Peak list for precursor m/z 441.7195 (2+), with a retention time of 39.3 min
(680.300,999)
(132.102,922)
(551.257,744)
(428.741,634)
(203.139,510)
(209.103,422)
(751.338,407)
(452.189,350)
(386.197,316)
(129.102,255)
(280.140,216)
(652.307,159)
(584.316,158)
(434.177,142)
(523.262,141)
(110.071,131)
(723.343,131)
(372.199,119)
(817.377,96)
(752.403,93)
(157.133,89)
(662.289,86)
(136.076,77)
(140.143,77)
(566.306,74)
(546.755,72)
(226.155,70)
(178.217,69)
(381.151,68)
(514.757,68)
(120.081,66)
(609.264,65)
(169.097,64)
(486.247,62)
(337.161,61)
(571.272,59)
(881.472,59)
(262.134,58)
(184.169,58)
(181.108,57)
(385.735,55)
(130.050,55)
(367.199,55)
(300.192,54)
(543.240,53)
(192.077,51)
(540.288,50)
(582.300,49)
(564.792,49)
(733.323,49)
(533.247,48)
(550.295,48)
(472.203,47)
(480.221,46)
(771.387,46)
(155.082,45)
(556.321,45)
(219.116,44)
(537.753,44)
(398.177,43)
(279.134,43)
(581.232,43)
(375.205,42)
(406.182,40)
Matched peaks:
y1 132.102
y2 203.139
b2 209.103
b3 280.140
b4 337.161
b5 452.189
b6 551.257
b7 680.300
b8 751.338
b5-H2O 434.177
b6-H2O 533.247
b7-H2O 662.289
b8-H2O 733.323
a2 181.108
a6 523.262
a7 652.307
a8 723.343
int HAGD 381.151
imm(H) 110.071
Call: AHAGDVEAL 99%
Precursor error: +0.2 ppm
Share of listed intensity explained: 60%
Bonds covered: 7 of 8
Protein: 60 kDa lysophospholipase (ASPG, Q86U10)
Location: 409-417
Organism: Homo sapiens
Residues whose order the peaks leave open: A1-H2

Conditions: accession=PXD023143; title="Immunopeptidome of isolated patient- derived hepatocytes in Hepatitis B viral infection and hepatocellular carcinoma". The sample material stems from Homo sapiens. The spectra come from peptides that were not subjected to protease digestion. Instrument used: Orbitrap Fusion Lumos. Fragmentation used: HCD.